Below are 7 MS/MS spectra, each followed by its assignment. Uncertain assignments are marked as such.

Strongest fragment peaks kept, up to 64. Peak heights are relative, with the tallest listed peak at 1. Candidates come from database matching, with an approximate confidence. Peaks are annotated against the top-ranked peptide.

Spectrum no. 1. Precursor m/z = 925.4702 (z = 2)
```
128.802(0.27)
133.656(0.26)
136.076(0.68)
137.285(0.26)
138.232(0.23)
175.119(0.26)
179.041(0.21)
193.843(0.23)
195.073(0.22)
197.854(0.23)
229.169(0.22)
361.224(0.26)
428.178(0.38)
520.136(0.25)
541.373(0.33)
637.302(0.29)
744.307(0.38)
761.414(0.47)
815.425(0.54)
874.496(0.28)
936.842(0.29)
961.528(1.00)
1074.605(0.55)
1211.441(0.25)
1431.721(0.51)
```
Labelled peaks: 136.076 immonium Y, 175.119 y1+, 361.224 y3+, 428.178 internal-PTGGD, 761.414 y7+, 815.425 y16++, 874.496 y8+, 961.528 y9+, 1074.605 y10+
Leading candidate: GYPTGGDQLSITEGIVSR
Est. probability: 90%
Elemental formula: C79H128N22O29
Calculated monoisotopic mass: 1848.9218 Da
Bond coverage: 7 of 17
Specificity: one end was not made by the enzyme

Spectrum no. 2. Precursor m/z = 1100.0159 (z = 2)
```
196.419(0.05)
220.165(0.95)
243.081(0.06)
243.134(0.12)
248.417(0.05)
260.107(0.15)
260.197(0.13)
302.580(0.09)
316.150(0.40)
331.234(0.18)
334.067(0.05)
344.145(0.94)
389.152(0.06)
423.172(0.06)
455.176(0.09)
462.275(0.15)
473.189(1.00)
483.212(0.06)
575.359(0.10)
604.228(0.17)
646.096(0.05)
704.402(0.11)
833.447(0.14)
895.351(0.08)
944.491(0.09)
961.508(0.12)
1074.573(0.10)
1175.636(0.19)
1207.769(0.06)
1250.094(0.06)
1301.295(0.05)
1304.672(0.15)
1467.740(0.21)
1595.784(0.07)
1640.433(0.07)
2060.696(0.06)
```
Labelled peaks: 243.134 internal-LE, 260.107 internal-MQ, 260.197 y2+, 316.150 a3+, 331.234 y3+, 344.145 b3+, 389.152 internal-EMQ, 423.172 internal-MQY, 455.176 b4-H2O+, 462.275 y4+, 473.189 b4+, 575.359 y5+, 604.228 b5+, 704.402 y6+, 833.447 y7+, 895.351 b7+, 961.508 y8+, 1175.636 y10+, 1304.672 y11+, 1467.740 y12+
Leading candidate: [Formyl]-SDLEMQYETLQEELMALK
Est. probability: 75%
Other candidates: S[Formyl]DLEMQYETLQEELMALK, probability 10%
Same sequence; the site is what is uncertain.

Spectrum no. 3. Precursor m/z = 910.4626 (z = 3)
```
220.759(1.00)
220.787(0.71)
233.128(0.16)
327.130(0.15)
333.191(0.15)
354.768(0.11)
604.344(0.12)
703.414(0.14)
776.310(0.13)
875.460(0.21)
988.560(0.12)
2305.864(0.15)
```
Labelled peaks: 327.130 internal-PDN, 333.191 y2+, 604.344 y5+, 703.414 y6+, 875.460 y8+
Leading candidate: FTPDNLFLMPYGPVM[Oxidation]LGDVSALWK isolated at M+2
Est. probability: 30%
Other candidates: FTPDNLFLM[Oxidation]PYGPVMLGDVSALWK isolated at M+2, probability 25%
Same sequence; the site is what is uncertain.

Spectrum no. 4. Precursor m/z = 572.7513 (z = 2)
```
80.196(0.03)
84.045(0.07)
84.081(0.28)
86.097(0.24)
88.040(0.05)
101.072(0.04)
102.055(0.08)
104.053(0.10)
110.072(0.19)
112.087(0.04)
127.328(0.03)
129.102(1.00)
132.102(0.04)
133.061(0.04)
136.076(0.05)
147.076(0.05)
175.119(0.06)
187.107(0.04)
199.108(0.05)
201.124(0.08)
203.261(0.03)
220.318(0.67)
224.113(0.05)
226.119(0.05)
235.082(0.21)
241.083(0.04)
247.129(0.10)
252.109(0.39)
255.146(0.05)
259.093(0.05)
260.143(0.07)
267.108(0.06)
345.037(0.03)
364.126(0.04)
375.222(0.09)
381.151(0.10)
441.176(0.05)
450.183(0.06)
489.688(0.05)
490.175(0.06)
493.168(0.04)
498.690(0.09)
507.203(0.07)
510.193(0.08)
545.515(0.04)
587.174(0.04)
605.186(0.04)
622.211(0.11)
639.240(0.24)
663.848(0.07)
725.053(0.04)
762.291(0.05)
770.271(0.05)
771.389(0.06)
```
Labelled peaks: 84.045 immonium E-H2O, 84.081 immonium K-NH3, 86.097 immonium L/I, 88.040 immonium D, 102.055 immonium E, 104.053 immonium M, 110.072 immonium H, 132.102 y1+, 224.113 a2+, 235.082 b2-NH3+, 247.129 y2+, 252.109 b2+, 364.126 b3-NH3+, 375.222 y3+, 381.151 b3+, 441.176 b7-NH3++, 493.168 b4-NH3+, 498.690 b8-NH3++, 507.203 b8++, 510.193 b4+, 622.211 b5-NH3+, 639.240 b5+, 770.271 b6+
Leading candidate: NHEEEMKDL
Est. probability: 99%
Elemental formula: C46H73N13O19S
Calculated monoisotopic mass: 1143.4866 Da
Bond coverage: 7 of 8
Specificity: one end was not made by the enzyme

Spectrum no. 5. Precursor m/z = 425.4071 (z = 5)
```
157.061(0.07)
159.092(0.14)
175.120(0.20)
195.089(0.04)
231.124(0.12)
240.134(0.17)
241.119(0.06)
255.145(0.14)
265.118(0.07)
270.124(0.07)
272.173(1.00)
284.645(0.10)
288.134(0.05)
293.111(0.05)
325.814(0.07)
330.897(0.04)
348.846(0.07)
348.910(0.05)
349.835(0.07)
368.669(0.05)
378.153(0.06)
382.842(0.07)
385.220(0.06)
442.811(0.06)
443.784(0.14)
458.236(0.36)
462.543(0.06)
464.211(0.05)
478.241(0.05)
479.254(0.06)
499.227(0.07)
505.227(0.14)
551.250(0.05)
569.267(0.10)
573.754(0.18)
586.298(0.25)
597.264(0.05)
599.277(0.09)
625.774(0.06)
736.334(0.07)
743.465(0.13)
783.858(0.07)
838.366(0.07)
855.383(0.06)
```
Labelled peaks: 159.092 immonium W, 175.120 y1+, 195.089 internal-HG, 255.145 y2-NH3+, 272.173 y2+, 284.645 y5-H2O++, 382.842 y10+++, 458.236 y4+, 505.227 y9++, 569.267 y5-NH3+, 573.754 y10++, 586.298 y5+, 783.858 y13++
Leading candidate: IKEWYEKHGNS[Formyl]HQGEPR
Est. probability: 85%
Elemental formula: C93H135N29O29
Calculated monoisotopic mass: 2121.9980 Da
Bond coverage: 7 of 16

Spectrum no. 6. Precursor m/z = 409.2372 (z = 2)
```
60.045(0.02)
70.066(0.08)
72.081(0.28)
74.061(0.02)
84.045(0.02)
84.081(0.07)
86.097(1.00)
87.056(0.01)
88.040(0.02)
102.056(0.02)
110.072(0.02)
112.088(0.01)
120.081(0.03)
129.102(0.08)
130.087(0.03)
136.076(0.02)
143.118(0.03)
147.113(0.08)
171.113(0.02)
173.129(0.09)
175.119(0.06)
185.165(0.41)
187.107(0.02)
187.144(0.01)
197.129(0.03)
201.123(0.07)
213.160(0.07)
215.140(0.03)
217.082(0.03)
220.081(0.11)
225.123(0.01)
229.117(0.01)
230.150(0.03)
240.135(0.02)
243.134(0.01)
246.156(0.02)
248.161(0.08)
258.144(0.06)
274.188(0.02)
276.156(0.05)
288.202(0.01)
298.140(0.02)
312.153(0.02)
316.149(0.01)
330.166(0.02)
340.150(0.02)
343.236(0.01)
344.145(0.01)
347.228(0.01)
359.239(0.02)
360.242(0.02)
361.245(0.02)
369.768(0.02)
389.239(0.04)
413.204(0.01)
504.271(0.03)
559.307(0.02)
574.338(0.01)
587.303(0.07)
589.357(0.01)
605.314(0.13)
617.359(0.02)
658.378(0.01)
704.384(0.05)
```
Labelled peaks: 72.081 immonium V, 74.061 immonium T, 84.081 immonium K-NH3, 86.097 immonium L/I, 88.040 immonium D, 129.102 y1-H2O+, 130.087 y1-NH3+, 147.113 y1+, 173.129 internal-VT-CO, 185.165 a2+, 201.123 internal-VT, 213.160 b2+, 215.140 internal-LT[Formyl]-CO, 217.082 internal-TD, 225.123 internal-LT[Formyl]-H2O, 229.117 internal-DL, 243.134 internal-LT[Formyl], 258.144 y2-H2O+, 276.156 y2+, 298.140 internal-VTD-H2O, 312.153 internal-TDL-H2O, 316.149 internal-VTD, 330.166 internal-TDL, 389.239 y3+, 504.271 y4+, 587.303 y5-H2O+, 605.314 y5+, 704.384 y6+
Leading candidate: LVTDLT[Formyl]K
Est. probability: 60%
Other candidates: LVT[Formyl]DLTK, probability 25%
Same sequence; the site is what is uncertain.

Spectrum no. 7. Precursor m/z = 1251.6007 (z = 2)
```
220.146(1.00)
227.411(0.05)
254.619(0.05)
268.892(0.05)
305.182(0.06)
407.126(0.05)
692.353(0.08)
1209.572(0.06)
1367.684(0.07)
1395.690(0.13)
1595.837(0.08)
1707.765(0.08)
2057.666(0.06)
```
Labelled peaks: 305.182 y3+, 407.126 b4+, 692.353 y7+, 1209.572 y12+, 1395.690 y14+, 1595.837 y16+
Leading candidate: M[Oxidation]SGDLSSNVTVSVTSS[Formyl]TISSNVASK
Est. probability: 10%
Other candidates: M[Oxidation]SGDLSSNVTVSVTS[Formyl]STISSNVASK, probability 10%; M[Oxidation]SGDLSSNVTVSVTSST[Formyl]ISSNVASK, probability 5%; M[Oxidation]SGDLSSNVTVSVT[Formyl]SSTISSNVASK, probability 5%
Same sequence; the site is what is uncertain.

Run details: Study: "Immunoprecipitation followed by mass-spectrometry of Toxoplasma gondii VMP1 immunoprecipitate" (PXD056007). The biological material was derived from Toxoplasma gondii RH. The sample: strain: RH TIR1; material: tachyzoites grown in human foreskin fibroblasts; genotype: parental (RHTIR1); treatment: no auxin (IAA); time: 48 h post-infection; extract: anti-HA immunoprecipitate. The enzyme used for digestion was trypsin. The instrument in this experiment was Q Exactive HF; ions were fragmented by HCD.